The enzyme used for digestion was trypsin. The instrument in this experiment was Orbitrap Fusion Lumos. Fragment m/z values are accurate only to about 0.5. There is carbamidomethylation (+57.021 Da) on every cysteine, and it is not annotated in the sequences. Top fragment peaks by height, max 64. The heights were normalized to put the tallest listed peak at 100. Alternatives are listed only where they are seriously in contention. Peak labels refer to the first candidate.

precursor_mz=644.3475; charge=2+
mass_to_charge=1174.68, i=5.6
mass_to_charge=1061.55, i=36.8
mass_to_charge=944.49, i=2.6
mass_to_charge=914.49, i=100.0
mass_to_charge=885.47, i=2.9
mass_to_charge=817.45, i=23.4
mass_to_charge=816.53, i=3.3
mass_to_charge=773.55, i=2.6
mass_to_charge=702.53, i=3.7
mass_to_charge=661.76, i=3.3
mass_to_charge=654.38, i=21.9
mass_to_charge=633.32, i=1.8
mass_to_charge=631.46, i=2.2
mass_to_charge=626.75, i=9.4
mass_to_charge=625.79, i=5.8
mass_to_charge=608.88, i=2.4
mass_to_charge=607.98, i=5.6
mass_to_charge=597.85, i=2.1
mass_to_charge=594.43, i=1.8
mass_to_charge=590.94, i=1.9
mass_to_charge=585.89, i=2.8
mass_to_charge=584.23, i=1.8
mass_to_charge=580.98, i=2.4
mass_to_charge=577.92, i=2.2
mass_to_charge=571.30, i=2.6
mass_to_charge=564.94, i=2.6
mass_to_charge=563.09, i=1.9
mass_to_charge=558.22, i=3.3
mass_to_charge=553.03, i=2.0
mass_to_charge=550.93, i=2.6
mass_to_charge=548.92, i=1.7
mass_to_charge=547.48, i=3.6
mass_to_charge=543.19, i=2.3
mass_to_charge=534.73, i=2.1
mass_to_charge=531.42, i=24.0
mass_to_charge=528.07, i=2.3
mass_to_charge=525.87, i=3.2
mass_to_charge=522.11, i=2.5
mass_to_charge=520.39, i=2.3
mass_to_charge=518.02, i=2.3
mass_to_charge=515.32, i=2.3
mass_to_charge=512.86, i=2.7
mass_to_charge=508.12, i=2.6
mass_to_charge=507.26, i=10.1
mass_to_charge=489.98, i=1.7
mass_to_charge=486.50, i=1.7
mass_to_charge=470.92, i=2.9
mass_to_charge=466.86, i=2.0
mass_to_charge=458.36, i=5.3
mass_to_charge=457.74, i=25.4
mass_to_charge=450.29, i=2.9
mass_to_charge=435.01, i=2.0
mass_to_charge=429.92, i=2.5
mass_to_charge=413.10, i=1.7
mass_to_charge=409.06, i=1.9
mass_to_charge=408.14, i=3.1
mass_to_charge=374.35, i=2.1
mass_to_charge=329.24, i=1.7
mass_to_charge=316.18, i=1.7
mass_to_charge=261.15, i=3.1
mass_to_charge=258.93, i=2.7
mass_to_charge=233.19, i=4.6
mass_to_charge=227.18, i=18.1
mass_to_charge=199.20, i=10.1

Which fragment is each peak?
- a2, 199.20
- b2, 227.18
- b3, 374.35
- y4, 450.29
- y8++, 457.74
- y5, 507.26
- y5 isotope, 508.12
- y9++, 531.42
- y6, 654.38
- y7, 817.45
- y8, 914.49
- y9, 1061.55
- y10, 1174.68

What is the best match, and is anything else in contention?
ILFPYFGGFAR - 99%